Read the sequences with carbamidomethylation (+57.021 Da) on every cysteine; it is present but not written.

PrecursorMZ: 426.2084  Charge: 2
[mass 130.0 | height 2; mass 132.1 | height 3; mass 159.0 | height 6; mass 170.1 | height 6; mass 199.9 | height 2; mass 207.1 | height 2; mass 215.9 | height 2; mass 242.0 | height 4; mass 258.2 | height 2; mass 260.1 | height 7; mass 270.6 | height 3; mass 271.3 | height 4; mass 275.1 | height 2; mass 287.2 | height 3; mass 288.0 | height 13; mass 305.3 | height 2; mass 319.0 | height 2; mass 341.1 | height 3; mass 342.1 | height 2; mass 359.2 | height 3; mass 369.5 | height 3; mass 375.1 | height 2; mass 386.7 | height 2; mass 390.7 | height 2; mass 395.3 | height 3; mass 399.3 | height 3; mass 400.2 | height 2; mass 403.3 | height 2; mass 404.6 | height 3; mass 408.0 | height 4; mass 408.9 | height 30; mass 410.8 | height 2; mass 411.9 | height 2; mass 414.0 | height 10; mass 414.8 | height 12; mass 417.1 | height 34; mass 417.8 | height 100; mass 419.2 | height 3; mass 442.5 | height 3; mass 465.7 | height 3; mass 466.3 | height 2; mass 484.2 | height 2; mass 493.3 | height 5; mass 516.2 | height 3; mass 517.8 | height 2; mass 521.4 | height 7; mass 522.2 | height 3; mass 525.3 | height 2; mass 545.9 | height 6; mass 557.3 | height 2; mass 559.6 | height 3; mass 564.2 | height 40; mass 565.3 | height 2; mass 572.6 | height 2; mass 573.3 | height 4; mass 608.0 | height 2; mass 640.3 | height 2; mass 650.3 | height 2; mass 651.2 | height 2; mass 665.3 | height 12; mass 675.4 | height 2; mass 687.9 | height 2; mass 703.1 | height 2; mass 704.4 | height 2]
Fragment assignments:
y(2)	275.1
y(4)	493.3
y(5)	564.2
y(6)	665.3
b(2)	288.0
b(3)	359.2
b(3)-H2O	341.1
a(2)	260.1
parent-H2O^2+	417.1
y(5) 13C	565.3
Peptide call: WTASMQK
Estimated confidence: 90%
Chemical formula: C37H58N10O11S
Calculated mass: 850.4007 Da
Precursor mass error: +1.8 ppm
Explained intensity: 30%
Cleavages seen: 4 of 6
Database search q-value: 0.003
From protein: Malonyl CoA-acyl carrier protein transacylase (Amuc_1507, B2UL55)
Position in protein: 253-259
Neutral mass: 850.402 Da
Residues the ladder does not order: S4-M5, Q6-K7

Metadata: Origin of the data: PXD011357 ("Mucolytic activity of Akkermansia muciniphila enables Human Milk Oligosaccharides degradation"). Sample: Akkermansia muciniphila ATCC BAA-835. The digestion used trypsin. Acquisition details: instrument LTQ Orbitrap, fragmentation CID. Fragment masses are of low resolution, good to about 0.5 m/z.